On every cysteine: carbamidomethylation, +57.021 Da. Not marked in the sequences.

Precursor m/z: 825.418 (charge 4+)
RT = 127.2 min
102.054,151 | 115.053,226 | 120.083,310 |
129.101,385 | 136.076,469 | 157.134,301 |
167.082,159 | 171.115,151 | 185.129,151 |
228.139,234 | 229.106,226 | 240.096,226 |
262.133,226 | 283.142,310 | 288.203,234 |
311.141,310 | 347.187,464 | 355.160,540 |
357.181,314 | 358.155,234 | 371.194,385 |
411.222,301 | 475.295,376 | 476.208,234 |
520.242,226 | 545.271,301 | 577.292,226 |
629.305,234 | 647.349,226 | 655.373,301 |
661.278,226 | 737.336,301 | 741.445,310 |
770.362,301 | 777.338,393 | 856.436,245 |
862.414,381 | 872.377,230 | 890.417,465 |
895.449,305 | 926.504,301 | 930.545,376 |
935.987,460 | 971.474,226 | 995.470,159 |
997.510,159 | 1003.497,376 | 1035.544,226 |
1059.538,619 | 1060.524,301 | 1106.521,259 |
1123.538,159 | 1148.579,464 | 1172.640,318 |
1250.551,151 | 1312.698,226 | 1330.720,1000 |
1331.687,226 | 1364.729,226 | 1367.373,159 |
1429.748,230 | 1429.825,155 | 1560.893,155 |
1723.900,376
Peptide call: AILGGEYDALPEQAFYMVGTIEEVVQKAEK
Probability correct: 0.90
Other possibilities: n/a
Modifications: none | Calculated monoisotopic mass: 3297.6479 Da | Share of listed intensity explained: 39% | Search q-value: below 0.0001 | Species: Cyprinus carpio | Precursor neutral mass: 3297.643 Da | Order not shown by the fragments: A1-I2, L3-A9, P11-E12, Q13-A14, Y16-V18, G19-T20, I21-Q26, A28-K30
Ion assignments:
mz,ion
1330.72,y12
355.16,internal PEQ
136.08,imm Y
890.42,b9
347.19,y3
1148.58,y20 2+
935.99,y16 2+
129.10,y1-H2O
475.30,y4
1003.50,b10
1723.90,y15
1172.64,y10
120.08,imm F
157.13,a2
411.22,internal ALPE
1035.54,y18 2+
1312.70,y12-H2O
102.05,imm E
185.13,b2

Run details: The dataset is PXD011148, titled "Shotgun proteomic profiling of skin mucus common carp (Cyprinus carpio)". The sample was prepared from Cyprinus carpio. Experimental condition: material: skin mucus; treatment: Ichthyophthirius multifiliis exposure by cohabitation; time: 1 day post-exposure; group: exposed 1 day. Digestion was done with trypsin. Analysis was carried out on TripleTOF 5600.